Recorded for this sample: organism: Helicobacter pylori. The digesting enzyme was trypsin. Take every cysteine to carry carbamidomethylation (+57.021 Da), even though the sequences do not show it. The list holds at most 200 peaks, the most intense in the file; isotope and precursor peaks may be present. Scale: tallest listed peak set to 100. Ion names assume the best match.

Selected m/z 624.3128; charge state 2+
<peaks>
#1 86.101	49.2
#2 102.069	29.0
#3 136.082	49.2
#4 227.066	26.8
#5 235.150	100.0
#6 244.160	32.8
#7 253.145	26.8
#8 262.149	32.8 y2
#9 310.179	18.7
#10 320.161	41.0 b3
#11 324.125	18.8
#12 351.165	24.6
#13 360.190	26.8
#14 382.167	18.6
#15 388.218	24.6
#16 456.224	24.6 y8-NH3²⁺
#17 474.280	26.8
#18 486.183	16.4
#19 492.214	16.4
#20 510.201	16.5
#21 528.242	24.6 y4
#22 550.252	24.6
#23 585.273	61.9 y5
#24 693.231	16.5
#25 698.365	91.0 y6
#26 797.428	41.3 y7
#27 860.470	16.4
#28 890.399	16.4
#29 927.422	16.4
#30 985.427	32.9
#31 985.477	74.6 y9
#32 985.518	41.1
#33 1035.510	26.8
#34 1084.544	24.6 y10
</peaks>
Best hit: YVGMVIGEHSR, probability 99%
Formula: C54H86N16O16S
Precursor error: -1.4 ppm
Explained intensity: 37%
Bond coverage: 8 of 10
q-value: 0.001
Termini: one end was not made by the enzyme